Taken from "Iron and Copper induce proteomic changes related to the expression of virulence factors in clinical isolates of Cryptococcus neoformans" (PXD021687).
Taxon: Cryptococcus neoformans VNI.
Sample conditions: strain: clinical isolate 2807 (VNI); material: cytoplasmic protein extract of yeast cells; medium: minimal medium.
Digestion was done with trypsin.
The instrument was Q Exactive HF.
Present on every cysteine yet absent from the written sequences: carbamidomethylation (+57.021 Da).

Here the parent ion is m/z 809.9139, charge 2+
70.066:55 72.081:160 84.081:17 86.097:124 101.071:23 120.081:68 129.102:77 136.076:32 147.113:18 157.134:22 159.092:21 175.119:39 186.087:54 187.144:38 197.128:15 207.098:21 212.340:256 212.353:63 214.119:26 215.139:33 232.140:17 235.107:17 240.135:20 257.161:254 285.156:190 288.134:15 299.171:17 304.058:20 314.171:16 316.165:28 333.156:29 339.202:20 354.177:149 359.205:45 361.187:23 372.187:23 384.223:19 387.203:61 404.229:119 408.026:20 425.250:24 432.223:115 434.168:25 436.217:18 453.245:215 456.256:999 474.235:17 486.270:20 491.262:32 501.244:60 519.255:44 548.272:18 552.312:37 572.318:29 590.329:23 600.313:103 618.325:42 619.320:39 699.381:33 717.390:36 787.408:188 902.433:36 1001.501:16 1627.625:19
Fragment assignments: 175.119 -> y1 +R, 359.205 -> y3 +PS, 456.256 -> y4 +P, 619.320 -> y5 +Y, 787.408 -> y7 +PA, 902.433 -> y8 +D, 1001.501 -> y9 +V, 186.087 -> b3 +AGG, 285.156 -> b4 +V, 432.223 -> b5 +F, 519.255 -> b6 +S, 618.325 -> b7 +V, 717.390 -> b8 +V, 501.244 -> b6-H2O, 600.313 -> b7-H2O, 699.381 -> b8-H2O, 101.071 -> a2, 257.161 -> a4, 404.229 -> a5, 491.262 -> a6, 590.329 -> a7, 214.119 -> internal-GGV, 235.107 -> internal-FS, 314.171 -> internal-VVD, 361.187 -> internal-GGVF, 70.066 -> imm(P), 72.081 -> imm(V), 120.081 -> imm(F), 136.076 -> imm(Y)
Candidate peptides:
1. AGGVFSVVDPAYPPSR [99%]
Monoisotopic mass: 1617.8151 Da | Mass error: -1.1 ppm | Intensity explained: 65% | Bond coverage: 11 of 15 | Organism: Cryptococcus neoformans